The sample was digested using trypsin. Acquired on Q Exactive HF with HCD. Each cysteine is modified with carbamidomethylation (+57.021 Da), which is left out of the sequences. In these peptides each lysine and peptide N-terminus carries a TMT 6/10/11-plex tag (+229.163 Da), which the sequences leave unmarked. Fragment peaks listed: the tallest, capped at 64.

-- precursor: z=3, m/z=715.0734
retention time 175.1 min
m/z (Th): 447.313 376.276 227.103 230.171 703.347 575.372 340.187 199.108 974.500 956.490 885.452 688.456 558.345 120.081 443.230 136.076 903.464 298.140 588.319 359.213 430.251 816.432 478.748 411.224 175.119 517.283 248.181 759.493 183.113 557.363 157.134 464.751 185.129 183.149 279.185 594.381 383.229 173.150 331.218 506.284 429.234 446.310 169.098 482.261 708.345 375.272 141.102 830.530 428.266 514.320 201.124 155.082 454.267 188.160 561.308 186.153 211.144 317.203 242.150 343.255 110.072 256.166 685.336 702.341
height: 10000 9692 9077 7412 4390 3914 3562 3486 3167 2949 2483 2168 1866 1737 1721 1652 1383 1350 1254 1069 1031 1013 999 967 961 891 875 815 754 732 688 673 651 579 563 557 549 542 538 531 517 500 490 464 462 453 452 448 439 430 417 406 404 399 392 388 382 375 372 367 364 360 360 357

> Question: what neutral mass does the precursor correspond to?
The value is 2142.198 Da, the product of (m/z − 1.00728) and 3.

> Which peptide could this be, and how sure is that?
EASADLSAPELAALQAK
Assignment confidence: 0.99

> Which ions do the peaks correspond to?
141.102  internal AP-CO
157.134  internal LA-CO
169.098  internal AP
183.113  internal LS-H2O
185.129  internal LA
199.108  internal PE-CO
201.124  internal LS
227.103  internal PE
230.171  whole tag
242.150  internal LQ
256.166  internal LAA
298.140  internal APE
331.218  a1
340.187  internal PEL
359.213  b1
376.276  y1
411.224  internal APEL
430.251  b2
447.313  y2
482.261  internal PELAA
517.283  b3
557.363  y3-H2O
558.345  y3-NH3
575.372  y3
588.319  b4
685.336  b5-H2O
688.456  y4
703.347  b5
759.493  y5
816.432  b6
830.530  y6
885.452  b7-H2O
903.464  b7
956.490  b8-H2O
974.500  b8